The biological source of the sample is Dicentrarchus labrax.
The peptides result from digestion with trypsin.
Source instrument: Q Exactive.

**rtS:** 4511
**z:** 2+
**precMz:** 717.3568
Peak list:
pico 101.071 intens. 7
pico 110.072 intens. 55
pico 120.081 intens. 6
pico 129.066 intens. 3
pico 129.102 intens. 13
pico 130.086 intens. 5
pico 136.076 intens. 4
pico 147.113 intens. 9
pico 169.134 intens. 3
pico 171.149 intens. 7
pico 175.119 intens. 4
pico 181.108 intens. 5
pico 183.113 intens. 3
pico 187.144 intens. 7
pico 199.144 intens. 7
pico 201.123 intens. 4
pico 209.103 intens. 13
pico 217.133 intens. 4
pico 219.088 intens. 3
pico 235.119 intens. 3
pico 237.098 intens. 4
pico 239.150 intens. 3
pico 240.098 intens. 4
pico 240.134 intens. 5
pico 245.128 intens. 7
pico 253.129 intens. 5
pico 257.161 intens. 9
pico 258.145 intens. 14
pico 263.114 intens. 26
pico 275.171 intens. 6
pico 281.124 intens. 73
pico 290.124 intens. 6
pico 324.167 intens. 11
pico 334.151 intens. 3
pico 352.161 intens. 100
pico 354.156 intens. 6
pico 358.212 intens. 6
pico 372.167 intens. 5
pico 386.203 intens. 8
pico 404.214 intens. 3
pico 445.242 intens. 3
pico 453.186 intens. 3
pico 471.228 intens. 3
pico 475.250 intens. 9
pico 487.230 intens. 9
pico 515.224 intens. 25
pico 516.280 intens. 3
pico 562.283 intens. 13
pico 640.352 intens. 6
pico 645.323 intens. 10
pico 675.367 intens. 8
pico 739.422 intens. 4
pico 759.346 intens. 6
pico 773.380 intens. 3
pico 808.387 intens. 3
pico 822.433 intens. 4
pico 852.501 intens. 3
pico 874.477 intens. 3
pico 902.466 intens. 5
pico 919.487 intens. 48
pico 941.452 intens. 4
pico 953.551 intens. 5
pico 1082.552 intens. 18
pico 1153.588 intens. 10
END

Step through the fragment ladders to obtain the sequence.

Precursor (2+) at m/z 717.3568: neutral mass 1432.699 Da.

We read the y series from the C-terminus, starting from water plus a proton (19.018):
y1 147.113: +128.095 = K
y2 275.171: +128.058 = Q
y3 404.214: +129.043 = E
y4 475.250: +71.036 = A
y5 562.283: +87.033 = S
y6 675.367: +113.084 = L/I
y7 822.433: +147.066 = F
y8 919.487: +97.054 = P
y9 1082.552: +163.065 = Y
y10 1153.588: +71.036 = A
Subtracting the last y ion from MH+: 280.12 = a gap, left open

The b-ion series, read from the N-terminus, with a start of 1.007 (one proton):
b? 281.124: +280.117 = a gap, left open
b? 352.161: +71.037 = A
b? 515.224: +163.063 = Y
b? 759.346: +244.122 = a gap consistent with F + P, or L/I + M

That gives [gap 280.117]AYPFLSAEQK; these steps do not settle the rest. L is written for L/I.

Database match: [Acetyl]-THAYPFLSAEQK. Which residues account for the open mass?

[Acetyl]-TH accounts for the 280.117 gap (calc. 280.117).
Peptide mass: 1432.699 Da (calculated).

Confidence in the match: 0.99
Fragment matches:
mz,ion
147.11,y1
275.17,y2
404.21,y3
475.25,y4
562.28,y5
675.37,y6
822.43,y7
919.49,y8
1082.55,y9
1153.59,y10
281.12,b2
352.16,b3
515.22,b4
759.35,b6
129.10,y1-H2O
130.09,y1-NH3
257.16,y2-H2O
258.15,y2-NH3
386.20,y3-H2O
902.47,y8-NH3
263.11,b2-H2O
334.15,b3-H2O
941.45,b8-H2O
471.23,b8-H2O++
253.13,a2
324.17,a3
487.23,a4
181.11,HA-CO internal
183.11,LS-H2O internal
201.12,LS internal
209.10,HA internal
217.13,PF-CO internal
245.13,PF internal
358.21,PFL internal
372.17,HAY internal
445.24,PFLS internal
516.28,PFLSA internal
645.32,PFLSAE internal
101.07,immonium Q
110.07,immonium H
120.08,immonium F
136.08,immonium Y
Looks chimeric with: VVINAC[Carbamidomethyl]NEQGITLVHTNLR (3+, m/z 717.72): y1 175.12, b2 199.14, y5 640.35, y6 739.42, y7 852.50, y8 953.55